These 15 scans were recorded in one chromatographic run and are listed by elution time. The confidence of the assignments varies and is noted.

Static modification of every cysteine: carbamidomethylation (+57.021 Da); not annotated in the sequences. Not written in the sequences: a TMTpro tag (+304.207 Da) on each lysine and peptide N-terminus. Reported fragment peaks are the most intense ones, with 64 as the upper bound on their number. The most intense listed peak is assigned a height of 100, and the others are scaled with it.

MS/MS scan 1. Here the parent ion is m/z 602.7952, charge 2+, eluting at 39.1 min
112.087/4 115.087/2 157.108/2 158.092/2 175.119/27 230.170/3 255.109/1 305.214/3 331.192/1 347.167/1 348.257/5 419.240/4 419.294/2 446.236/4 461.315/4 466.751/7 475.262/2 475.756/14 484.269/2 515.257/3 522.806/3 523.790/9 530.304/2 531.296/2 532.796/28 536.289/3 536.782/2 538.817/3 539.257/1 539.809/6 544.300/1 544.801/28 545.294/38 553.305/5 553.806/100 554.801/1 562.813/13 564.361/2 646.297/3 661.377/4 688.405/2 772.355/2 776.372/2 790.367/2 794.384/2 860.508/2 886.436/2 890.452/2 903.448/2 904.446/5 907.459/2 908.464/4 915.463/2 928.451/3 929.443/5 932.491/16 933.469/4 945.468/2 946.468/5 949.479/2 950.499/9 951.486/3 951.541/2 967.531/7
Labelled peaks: imm. R-NH3 (112.087) | y1-H2O (157.108) | y1-NH3 (158.092) | y1 (175.119) | cleaved tag (305.214) | y3 (347.167) | y4 (446.236) | b1 (461.315) | b6-H3PO4^2 (466.751) | y5-H3PO4 (515.257) | precursor-H3PO4^2 (553.806) | a2 (564.361) | y6-H3PO4 (646.297) | b3-H3PO4 (661.377) | b6-H3PO4 (932.491)
Best match: RMS[+79.9663]VGDR, high
Chemical formula: C39[13C]7H83N14[15N]2O17PS
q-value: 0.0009
Neutral mass: 1203.576 Da

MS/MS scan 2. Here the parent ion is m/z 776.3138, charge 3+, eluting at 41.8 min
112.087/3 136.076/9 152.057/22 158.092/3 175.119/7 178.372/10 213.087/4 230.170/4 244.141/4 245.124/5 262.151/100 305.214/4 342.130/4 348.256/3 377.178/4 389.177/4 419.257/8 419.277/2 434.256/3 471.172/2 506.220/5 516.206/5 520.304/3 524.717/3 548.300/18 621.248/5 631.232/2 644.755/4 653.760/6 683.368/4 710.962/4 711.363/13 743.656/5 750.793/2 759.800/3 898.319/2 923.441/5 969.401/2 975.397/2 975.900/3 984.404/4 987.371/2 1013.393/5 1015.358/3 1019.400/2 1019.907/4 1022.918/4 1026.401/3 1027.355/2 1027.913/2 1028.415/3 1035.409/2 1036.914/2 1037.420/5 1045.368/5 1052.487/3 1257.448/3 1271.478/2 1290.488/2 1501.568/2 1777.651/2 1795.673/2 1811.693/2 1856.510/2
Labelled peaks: imm. R-NH3 (112.087) | imm. Y (136.076) | y1-NH3 (158.092) | y1 (175.119) | int. PD (213.087) | y2-H2O (244.141) | y2-NH3 (245.124) | y2 (262.151) | cleaved tag (305.214) | int. PDE (342.130) | y3 (377.178) | y6^2 (389.177) | b1 (419.257) | int. PDEE (471.172) | y4 (506.220) | int. DRDE (516.206) | a2 (520.304) | y9-H3PO4^2 (524.717) | b2 (548.300) | y5 (621.248) | y11-H3PO4^2 (653.760) | a3 (683.368) | b3 (711.363) | precursor-H3PO4^3 (743.656) | y13-H3PO4^2 (759.800) | b5 (923.441) | b14-H3PO4^2 (984.404) | b15-H3PO4^2 (1027.913) | b15-H3PO4^2 M+1 (1028.415) | b6 (1052.487) | y10-H2O (1257.448)
Best match: NEYPDEESS[+79.9663]DRDEDSR, low or NEYPDEES[+79.9663]SDRDEDSR, low
These differ only in where the modification sits.
Neutral mass: 2325.920 Da

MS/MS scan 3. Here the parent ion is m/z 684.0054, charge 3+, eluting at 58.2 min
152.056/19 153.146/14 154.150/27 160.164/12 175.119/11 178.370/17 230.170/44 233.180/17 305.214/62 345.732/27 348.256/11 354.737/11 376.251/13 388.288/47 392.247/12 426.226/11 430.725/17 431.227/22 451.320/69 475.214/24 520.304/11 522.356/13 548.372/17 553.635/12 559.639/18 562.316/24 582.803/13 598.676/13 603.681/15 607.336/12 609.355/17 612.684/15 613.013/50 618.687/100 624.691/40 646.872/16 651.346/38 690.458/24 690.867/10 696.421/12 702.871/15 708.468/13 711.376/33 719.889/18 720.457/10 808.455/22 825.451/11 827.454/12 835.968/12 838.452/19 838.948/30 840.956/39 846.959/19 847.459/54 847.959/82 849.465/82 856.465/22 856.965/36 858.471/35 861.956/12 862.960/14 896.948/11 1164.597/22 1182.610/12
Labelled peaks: cleaved tag (305.214) | y3-H3PO4^2 (345.732) | a1 (348.256) | b1 (376.251) | y1 (451.320) | b3 (562.316) | b8-H3PO4^2 (582.803) | precursor-H3PO4^3 (651.346) | y3-H3PO4 (690.458) | b8-H3PO4 (1164.597)
Best match: AGET[+79.9663]RFTDT[+79.9663]RK, medium or AGETRFT[+79.9663]DT[+79.9663]RK, very low
These differ only in where the modification sits.
Neutral mass: 2048.994 Da

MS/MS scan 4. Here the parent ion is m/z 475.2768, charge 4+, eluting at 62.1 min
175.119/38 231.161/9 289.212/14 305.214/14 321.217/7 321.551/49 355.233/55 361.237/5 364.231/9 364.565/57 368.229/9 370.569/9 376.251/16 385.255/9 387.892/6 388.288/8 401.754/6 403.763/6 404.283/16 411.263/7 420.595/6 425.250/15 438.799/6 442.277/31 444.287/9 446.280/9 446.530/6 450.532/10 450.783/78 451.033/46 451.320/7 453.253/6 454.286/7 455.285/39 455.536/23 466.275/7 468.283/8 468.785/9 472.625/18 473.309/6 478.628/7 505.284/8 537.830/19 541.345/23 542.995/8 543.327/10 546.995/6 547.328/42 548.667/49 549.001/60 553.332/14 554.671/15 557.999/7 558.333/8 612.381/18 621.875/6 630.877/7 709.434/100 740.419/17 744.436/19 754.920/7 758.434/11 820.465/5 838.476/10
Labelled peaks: y1 (175.119) | b1^2 (231.161) | cleaved tag (305.214) | y3-NH3 (368.229) | y3 (385.255) | y4-NH3 (425.250) | b2-NH3^2 (438.799) | y4 (442.277) | precursor-H3PO4^4 (450.783) | precursor-H3PO4^4 M+1 (451.033) | b6^3 (453.253) | b8^3 (505.284) | y5 (541.345) | y6 (612.381) | y7 (709.434) | y8-H2O (820.465) | y8 (838.476)
Best match: RKS[+79.9663]EPAVGPLR, high
Chemical formula: C68[13C]14H143N20[15N]4O24P
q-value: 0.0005
Neutral mass: 1897.078 Da

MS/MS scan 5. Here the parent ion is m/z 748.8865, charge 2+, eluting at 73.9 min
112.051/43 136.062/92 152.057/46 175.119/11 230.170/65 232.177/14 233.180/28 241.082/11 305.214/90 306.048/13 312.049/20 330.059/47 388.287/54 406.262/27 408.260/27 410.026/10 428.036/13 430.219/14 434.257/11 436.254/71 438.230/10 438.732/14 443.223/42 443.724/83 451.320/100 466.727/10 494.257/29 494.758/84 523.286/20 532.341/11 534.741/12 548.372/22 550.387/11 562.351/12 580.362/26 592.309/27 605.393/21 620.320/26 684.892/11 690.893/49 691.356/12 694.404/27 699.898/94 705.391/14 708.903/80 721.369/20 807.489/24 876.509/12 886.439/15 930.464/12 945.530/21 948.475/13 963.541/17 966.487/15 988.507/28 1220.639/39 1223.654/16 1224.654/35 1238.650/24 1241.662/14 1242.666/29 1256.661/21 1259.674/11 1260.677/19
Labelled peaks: cleaved tag (305.214) | a1 (408.260) | b1 (436.254) | y1 (451.320) | b2 (523.286) | y2-H2O (562.351) | y2 (580.362) | b3-H3PO4 (592.309) | y3 (694.404) | precursor-H3PO4^2 (699.898) | b4-H3PO4 (705.391) | y4 (807.489) | y5-H3PO4 (876.509) | b6-H3PO4 (948.475) | y6-H3PO4 (963.541)
Best match: MSS[+79.9663]LNEK, high
Chemical formula: C48[13C]14H108N11[15N]4O22PS
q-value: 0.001
Neutral mass: 1495.758 Da

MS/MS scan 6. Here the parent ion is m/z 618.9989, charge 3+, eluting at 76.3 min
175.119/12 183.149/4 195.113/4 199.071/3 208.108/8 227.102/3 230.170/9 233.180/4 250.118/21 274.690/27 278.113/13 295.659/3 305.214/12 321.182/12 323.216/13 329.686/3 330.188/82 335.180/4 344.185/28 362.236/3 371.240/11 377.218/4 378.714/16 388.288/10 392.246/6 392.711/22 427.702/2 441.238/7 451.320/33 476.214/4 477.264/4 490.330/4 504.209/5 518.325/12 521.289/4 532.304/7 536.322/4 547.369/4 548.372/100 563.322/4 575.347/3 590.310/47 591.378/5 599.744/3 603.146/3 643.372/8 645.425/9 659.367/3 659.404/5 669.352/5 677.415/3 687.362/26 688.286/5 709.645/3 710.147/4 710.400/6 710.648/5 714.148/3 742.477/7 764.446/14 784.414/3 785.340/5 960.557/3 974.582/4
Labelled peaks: y2^2 (274.690) | cleaved tag (305.214) | y3^2 (323.216) | b1 (362.236) | y1 (451.320) | b3-H3PO4 (532.304) | y7^2 (536.322) | y2 (548.372) | y3 (645.425) | y4 (742.477)
Best match: GTS[+79.9663]PGSELPPPK, medium or GTSPGS[+79.9663]ELPPPK, very low or GT[+79.9663]SPGSELPPPK, very low
These differ only in where the modification sits.
Neutral mass: 1853.975 Da

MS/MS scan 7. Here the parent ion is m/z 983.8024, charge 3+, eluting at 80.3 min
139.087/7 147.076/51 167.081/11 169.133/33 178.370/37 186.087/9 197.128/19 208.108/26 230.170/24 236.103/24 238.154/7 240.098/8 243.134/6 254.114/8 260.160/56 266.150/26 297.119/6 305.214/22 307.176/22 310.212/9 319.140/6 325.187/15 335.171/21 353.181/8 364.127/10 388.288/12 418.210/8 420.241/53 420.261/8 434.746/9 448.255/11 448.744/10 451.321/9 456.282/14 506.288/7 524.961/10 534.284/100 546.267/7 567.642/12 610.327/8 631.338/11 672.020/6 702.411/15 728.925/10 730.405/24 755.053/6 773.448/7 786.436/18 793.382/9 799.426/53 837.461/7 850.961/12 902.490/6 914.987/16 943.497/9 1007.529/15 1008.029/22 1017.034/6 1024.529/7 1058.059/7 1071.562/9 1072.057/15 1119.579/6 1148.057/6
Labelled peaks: y1 (147.076) | int. PV-CO (169.133) | int. QG (186.087) | int. PV (197.128) | y2-NH3 (243.134) | y2 (260.160) | cleaved tag (305.214) | int. PVL (310.212) | int. PVS[+79.9663] (364.127) | b1 (420.241) | y4 (456.282) | a2 (506.288) | b2 (534.284) | b3 (631.338) | a4 (702.411) | b8-H3PO4^2 (728.925) | b4 (730.405) | int. PQKD (773.448) | b9-H3PO4^2 (786.436) | b5-H3PO4 (799.426) | b10-H3PO4^2 (850.961) | int. PQKDE (902.490) | b11-H3PO4^2 (914.987) | b12-H3PO4^2 (943.497) | b13-H3PO4^2 (1007.529) | b13-H3PO4^2 M+1 (1008.029) | b7-H3PO4 (1024.529) | b14-H3PO4^2 (1071.562) | b14-H3PO4^2 M+1 (1072.057)
Best match: DNPVS[+79.9663]PQKDEQGQQSS[+79.9663]PVLQ, medium or DNPVS[+79.9663]PQKDEQGQQS[+79.9663]SPVLQ, very low
These differ only in where the modification sits.
Neutral mass: 2948.385 Da

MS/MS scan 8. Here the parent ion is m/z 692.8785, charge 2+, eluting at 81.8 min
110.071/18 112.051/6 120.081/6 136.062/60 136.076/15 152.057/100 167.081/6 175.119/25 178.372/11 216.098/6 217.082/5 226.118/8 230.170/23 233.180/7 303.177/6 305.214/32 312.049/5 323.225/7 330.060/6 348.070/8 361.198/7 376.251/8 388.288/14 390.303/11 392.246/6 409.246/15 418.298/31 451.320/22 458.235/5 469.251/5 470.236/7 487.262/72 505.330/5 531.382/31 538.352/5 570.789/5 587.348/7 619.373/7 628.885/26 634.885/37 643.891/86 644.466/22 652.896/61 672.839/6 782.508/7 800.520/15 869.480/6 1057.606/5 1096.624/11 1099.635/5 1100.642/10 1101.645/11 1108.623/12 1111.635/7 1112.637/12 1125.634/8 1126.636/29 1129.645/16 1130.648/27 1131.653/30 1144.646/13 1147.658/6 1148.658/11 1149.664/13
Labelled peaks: y1 (175.119) | y2 (303.177) | cleaved tag (305.214) | a1 (390.303) | b1 (418.298) | y4-H2O (469.251) | y4-NH3 (470.236) | y4 (487.262) | b2 (531.382) | precursor-H3PO4^2 (643.891) | b3 (644.466) | b5-H3PO4 (800.520) | y8-H3PO4 (869.480)
Best match: LIISS[+79.9663]PSQR, fairly high or LIIS[+79.9663]SPSQR, very low
These differ only in where the modification sits.
Chemical formula: C51[13C]7H103N14[15N]2O20P
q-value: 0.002
Neutral mass: 1383.742 Da

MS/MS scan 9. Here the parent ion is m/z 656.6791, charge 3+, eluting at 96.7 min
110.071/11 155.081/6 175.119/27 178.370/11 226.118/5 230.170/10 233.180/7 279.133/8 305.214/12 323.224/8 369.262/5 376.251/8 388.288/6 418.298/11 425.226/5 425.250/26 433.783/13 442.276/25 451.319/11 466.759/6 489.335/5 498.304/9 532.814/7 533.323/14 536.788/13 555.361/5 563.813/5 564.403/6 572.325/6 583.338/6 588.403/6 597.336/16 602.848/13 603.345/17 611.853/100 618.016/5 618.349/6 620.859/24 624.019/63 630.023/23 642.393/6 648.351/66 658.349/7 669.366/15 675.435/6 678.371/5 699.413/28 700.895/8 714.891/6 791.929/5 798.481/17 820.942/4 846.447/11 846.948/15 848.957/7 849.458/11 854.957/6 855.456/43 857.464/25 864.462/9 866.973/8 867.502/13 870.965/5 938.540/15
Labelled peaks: int. PG (155.081) | y1 (175.119) | cleaved tag (305.214) | b1 (418.298) | y4-NH3 (425.250) | y4 (442.276) | b5^2 (466.759) | b2 (533.323) | b7-H3PO4^2 (536.788) | y5 (555.361) | y12-H3PO4^2 (611.853) | precursor-H3PO4^3 (624.019) | y6 (642.393) | b3 (648.351) | b10-H3PO4^2 (658.349) | y13-H3PO4^2 (669.366) | y7 (699.413) | b11-H3PO4^2 (714.891) | b13-H3PO4^2 (791.929) | y8 (798.481) | y9-H3PO4 (867.502) | y10-H3PO4 (938.540)
Best match: LDDQRAS[+79.9663]VGSLPGLR, high
Chemical formula: C74[13C]7H140N23[15N]2O29P
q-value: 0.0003
Neutral mass: 1967.015 Da

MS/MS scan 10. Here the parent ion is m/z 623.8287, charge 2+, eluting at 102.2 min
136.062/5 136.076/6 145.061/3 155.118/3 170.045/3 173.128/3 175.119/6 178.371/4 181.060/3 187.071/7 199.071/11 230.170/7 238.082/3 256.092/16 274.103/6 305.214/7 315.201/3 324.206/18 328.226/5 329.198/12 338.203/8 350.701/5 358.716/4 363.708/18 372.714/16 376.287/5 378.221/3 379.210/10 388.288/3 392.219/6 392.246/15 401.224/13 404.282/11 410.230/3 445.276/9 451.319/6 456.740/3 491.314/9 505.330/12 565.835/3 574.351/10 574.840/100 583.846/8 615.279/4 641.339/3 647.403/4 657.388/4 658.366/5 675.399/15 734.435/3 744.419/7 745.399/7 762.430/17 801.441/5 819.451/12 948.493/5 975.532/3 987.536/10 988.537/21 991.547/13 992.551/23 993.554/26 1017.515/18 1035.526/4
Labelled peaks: y1 (175.119) | cleaved tag (305.214) | a1 (376.287) | y3 (379.210) | b1 (404.282) | b2 (491.314) | precursor-H3PO4^2 (574.840) | y6-H3PO4 (658.366) | y7-H3PO4 (745.399)
Best match: VSPLS[+79.9663]FGR, fairly high
Chemical formula: C47[13C]7H89N12[15N]2O17P
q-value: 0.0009
Neutral mass: 1245.643 Da

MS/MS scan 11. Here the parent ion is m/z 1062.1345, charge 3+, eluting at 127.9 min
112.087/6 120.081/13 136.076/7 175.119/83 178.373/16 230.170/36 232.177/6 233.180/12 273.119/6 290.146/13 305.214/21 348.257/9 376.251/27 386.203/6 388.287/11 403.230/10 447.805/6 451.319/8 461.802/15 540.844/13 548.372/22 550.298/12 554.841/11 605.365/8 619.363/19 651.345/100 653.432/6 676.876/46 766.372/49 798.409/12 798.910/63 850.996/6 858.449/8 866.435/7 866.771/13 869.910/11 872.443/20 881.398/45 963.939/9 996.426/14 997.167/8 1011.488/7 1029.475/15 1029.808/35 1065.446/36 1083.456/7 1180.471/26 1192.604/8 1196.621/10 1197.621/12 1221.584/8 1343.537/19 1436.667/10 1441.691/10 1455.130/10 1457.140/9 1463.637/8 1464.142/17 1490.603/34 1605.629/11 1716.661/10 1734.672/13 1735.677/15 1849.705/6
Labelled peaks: imm. R-NH3 (112.087) | imm. F (120.081) | imm. Y (136.076) | y1 (175.119) | y2-NH3 (273.119) | y2 (290.146) | cleaved tag (305.214) | a1 (348.257) | b1 (376.251) | y3-NH3 (386.203) | y3 (403.230) | b3^2 (461.802) | y4 (550.298) | b4^2 (554.841) | b5^2 (619.363) | y5 (651.345) | b6^2 (676.876) | y6 (766.372) | b8^2 (798.910) | b9^2 (872.443) | y7 (881.398) | y8 (996.426) | b11^2 (1011.488) | precursor-H3PO4^3 (1029.475) | precursor-H3PO4^3 M+1 (1029.808) | y9-H3PO4 (1065.446) | y10-H3PO4 (1180.471) | y11-H3PO4 (1343.537) | y12-H3PO4 (1490.603) | y13-H3PO4 (1605.629) | y14-H3PO4 (1734.672) | y14-H3PO4 M+1 (1735.677) | y15-H3PO4 (1849.705)
Best match: AKNWEDEDFYDS[+79.9663]DDDTFLDR, high
Chemical formula: C124[13C]14H197N28[15N]4O52P
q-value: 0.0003
Neutral mass: 3183.382 Da

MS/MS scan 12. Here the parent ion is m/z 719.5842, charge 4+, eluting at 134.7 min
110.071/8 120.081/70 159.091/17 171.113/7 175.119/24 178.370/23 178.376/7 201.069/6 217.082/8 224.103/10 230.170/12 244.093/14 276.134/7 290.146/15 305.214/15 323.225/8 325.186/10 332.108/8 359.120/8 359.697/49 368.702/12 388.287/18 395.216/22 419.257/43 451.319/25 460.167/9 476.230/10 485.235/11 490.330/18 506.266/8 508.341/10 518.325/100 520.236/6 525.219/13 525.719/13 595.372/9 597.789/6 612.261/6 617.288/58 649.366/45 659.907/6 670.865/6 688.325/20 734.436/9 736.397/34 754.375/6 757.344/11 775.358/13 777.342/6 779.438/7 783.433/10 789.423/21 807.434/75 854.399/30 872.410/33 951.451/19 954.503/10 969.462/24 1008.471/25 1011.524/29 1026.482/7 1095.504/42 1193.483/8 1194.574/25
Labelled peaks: imm. F (120.081) | int. GL (171.113) | y1 (175.119) | int. TD (217.082) | int. DQ (244.093) | int. AFG (276.134) | y2 (290.146) | cleaved tag (305.214) | int. TDD (332.108) | int. DDQ (359.120) | b1 (419.257) | int. TDDQ (460.167) | y9-H2O^2 (476.230) | y9^2 (485.235) | a2 (490.330) | b2 (518.325) | y4 (520.236) | y12-H3PO4^2 (597.789) | y5 (617.288) | b3 (649.366) | y6 (688.325) | b4 (736.397) | y7-H2O (757.344) | y7 (775.358) | a5 (779.438) | b5-H2O (789.423) | b5 (807.434) | y8-H2O (854.399) | y8 (872.410) | y9-H2O (951.451) | b6 (954.503) | y9 (969.462) | y10-H2O (1008.471) | b7 (1011.524) | y10 (1026.482) | y11-H3PO4 (1095.504) | y11 (1193.483) | y12-H3PO4 (1194.574)
Best match: NVMSAFGLTDDQVS[+79.9663]GPPSAPTEDR, fairly high
Chemical formula: C112[13C]7H189N30[15N]2O46PS
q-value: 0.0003
Neutral mass: 2874.308 Da

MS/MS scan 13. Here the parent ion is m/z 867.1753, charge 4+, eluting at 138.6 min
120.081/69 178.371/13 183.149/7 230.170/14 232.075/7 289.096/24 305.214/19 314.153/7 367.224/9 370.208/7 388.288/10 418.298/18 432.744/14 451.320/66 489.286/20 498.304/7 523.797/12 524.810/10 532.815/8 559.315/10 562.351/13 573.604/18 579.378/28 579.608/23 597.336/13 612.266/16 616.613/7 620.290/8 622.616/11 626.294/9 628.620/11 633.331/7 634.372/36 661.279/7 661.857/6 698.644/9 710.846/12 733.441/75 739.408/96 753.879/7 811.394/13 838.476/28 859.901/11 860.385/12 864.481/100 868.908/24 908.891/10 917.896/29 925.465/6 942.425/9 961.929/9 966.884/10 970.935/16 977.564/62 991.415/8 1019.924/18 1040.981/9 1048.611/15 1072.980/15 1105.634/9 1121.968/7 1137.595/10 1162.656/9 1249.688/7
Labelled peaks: int. CA (232.075) | int. CQ (289.096) | cleaved tag (305.214) | y3^2 (370.208) | b1 (418.298) | y1 (451.320) | y6^2 (524.810) | y2-NH3 (562.351) | y2 (579.378) | b3 (634.372) | b4 (733.441) | y3 (739.408) | y4 (838.476) | b5 (864.481) | b6 (977.564) | y6 (1048.611) | y7 (1105.634) | b7 (1137.595) | y8 (1162.656) | y9 (1249.688)
Best match: ITDVMICAGASGVSSCMGDSGGPLVCQK, high
Chemical formula: C130[13C]14H243N35[15N]4O48S5
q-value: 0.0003
Neutral mass: 3464.672 Da

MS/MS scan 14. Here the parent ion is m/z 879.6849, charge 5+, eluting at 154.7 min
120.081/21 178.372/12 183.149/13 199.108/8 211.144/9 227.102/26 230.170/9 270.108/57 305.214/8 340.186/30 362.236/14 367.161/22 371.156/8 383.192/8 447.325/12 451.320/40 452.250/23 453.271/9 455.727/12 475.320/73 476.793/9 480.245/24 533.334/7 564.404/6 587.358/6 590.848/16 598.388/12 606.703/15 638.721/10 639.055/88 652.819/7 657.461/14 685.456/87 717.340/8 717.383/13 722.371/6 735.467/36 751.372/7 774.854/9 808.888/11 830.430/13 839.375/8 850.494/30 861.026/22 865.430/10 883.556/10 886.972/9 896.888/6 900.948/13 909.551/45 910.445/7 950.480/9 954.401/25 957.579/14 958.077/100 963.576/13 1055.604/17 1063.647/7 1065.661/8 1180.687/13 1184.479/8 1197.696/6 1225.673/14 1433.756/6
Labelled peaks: int. PGD (270.108) | cleaved tag (305.214) | int. PEL (340.186) | b1 (362.236) | int. PGDP (367.161) | int. PTGD (371.156) | int. LPGD (383.192) | a2 (447.325) | y1 (451.320) | int. PELL (453.271) | b2 (475.320) | int. PGDPL (480.245) | y2 (564.404) | y12^3 (638.721) | a4 (657.461) | b4 (685.456) | y4 (735.467) | b6 (883.556) | y12^2 (957.579) | b8 (1055.604) | b10-H3PO4 (1225.673)
Best match: GIPLPTGDTS[+79.9663]PEPELLPGDPLPPPKEVINGNIK, medium or GIPLPTGDT[+79.9663]SPEPELLPGDPLPPPKEVINGNIK, very low
These differ only in where the modification sits.
Neutral mass: 4393.388 Da

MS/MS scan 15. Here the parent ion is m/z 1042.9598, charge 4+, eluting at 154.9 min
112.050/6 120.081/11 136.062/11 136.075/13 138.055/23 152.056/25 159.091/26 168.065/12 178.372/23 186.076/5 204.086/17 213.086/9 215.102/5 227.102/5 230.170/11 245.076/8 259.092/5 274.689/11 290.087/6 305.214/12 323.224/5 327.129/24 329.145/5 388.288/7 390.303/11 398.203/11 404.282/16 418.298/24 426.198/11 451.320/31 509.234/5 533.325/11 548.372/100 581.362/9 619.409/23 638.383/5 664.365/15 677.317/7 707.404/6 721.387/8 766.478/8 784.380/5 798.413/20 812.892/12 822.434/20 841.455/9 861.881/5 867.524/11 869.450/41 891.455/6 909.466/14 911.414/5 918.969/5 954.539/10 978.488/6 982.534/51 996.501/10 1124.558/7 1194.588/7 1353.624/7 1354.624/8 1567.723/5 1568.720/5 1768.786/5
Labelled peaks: imm. F (120.081) | imm. Y (136.075) | int. PD (213.086) | int. ED (245.076) | int. EE (259.092) | y2^2 (274.689) | cleaved tag (305.214) | int. PDN (327.129) | int. DNV (329.145) | a1 (390.303) | b1 (418.298) | int. PDNV (426.198) | y1 (451.320) | y2 (548.372) | b2 (581.362) | y3 (619.409) | b3 (638.383) | y4 (766.478) | b4 (798.413) | a5 (841.455) | y5 (867.524) | b5 (869.450) | y13-NH3^2 (891.455) | a6 (954.539) | b6 (982.534) | b12-H2O (1568.720)
Best match: IYGCALPPGGS[+79.9663]EES[+79.9663]EDEDDDYLPDNVTFAPK, medium or IYGCALPPGGS[+79.9663]EESEDEDDDY[+79.9663]LPDNVTFAPK, very low or IYGCALPPGGSEES[+79.9663]EDEDDDY[+79.9663]LPDNVTFAPK, very low
These differ only in where the modification sits.
Neutral mass: 4167.810 Da

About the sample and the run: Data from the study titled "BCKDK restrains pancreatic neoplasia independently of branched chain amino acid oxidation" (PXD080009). The sample material stems from Mus musculus. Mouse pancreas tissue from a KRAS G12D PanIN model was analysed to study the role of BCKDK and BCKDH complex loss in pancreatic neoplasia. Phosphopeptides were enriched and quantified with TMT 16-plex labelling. Experimental condition: material: pancreas tissue; extract: phosphopeptide enrichment (Fe-NTA). Proteolytic enzyme: trypsin. Recorded with HCD fragmentation (instrument: Orbitrap Fusion Lumos).